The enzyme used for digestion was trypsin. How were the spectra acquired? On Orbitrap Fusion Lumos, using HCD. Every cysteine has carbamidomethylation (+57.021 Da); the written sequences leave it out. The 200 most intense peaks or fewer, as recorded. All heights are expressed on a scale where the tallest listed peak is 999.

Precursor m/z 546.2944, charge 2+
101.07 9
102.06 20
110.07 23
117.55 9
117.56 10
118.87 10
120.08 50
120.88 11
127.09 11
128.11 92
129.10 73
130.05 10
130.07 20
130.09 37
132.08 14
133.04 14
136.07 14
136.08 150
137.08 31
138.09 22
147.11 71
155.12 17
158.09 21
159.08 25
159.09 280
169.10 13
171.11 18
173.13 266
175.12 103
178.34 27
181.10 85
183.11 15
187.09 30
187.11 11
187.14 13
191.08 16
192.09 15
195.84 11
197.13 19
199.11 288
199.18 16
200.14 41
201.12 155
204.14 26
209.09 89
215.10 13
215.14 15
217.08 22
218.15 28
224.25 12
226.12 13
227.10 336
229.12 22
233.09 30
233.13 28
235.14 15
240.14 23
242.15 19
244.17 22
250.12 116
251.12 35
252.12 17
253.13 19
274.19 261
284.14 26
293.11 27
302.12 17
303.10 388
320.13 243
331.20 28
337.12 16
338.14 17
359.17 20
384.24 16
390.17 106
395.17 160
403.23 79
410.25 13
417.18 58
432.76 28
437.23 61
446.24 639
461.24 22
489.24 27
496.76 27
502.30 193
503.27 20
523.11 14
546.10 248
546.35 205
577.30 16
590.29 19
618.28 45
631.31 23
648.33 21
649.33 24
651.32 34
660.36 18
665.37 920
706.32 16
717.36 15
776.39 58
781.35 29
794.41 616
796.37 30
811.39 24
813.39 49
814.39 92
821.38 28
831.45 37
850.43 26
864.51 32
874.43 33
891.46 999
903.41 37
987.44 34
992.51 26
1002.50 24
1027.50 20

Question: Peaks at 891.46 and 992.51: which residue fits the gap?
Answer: Taking the difference yields 101.05, in agreement with threonine (T), residue mass 101.05.

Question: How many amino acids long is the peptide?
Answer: 9 residues long.

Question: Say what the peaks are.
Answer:
175.12  y1 +R
274.19  y2 +V
403.23  y3 +Q(+0.98)
502.30  y4 +V
665.37  y5 +Y
794.41  y6 +E
891.46  y7 +P
446.24  y7(2+)
992.51  y8 +T
496.76  y8(2+)
201.12  b2 +VT
590.29  b5 +PEY
158.09  y1-NH3
437.23  y7-H2O(2+)
183.11  b2-H2O
173.13  a2
171.11  internal TP-CO
181.10  internal TP-H2O
199.11  internal TP
209.09  internal PE-H2O
227.10  internal PE
229.12  internal VQ(+0.98)
293.11  internal EY
390.17  internal PEY
489.24  internal PEYV
618.28  internal PEYVQ(+0.98)
102.06  imm(E)
136.08  imm(Y)
137.08  imm(Y) 13C

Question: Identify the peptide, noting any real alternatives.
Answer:
#1 VTPEYVQ(+0.98)VR (0.99)

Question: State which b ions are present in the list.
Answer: b2 and b5.

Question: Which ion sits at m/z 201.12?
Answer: m/z 201.12 represents b2, namely the first 2 residues (VT), charge 1+.

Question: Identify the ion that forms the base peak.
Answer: That's y7 at m/z 891.46, in other words the last 7 residues (PEYVQVR), charge 1+.

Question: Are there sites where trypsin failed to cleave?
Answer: No site was missed.